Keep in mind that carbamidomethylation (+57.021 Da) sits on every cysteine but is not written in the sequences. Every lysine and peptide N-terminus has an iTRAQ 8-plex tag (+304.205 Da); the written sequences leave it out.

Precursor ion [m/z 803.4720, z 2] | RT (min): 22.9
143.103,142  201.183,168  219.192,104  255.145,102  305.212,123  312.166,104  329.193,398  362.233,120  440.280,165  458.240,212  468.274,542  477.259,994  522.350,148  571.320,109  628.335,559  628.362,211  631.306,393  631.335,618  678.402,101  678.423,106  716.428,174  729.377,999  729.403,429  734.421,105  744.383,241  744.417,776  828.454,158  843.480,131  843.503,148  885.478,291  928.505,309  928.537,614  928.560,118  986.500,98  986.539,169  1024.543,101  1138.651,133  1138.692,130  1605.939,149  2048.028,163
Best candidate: YPIPPPDAK [good, 95%]
Mods: only the fixed ones; Chemical formula: C62[13C]14H120N16[15N]2O19; Mass error: -5.8 ppm; Matched intensity: 21%; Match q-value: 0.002; Observed mass: 1604.929 Da
Interpreted peaks: whole tag 305.212 | a1 440.280 | b1 468.274 | y2 522.350 | b3 678.423 | y4-H2O 716.428 | y4 734.421 | y6 928.537 | y8 1138.692 | precursor 1605.939

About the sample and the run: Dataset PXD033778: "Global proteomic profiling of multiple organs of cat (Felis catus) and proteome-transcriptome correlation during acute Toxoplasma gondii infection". Sample source (organism): Felis catus. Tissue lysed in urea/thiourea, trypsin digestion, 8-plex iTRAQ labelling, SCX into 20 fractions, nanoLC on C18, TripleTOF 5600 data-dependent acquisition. Conditions of this sample: time: 7 days post-infection. Proteins were cut into peptides with trypsin. Instrument for these spectra: TripleTOF 5600.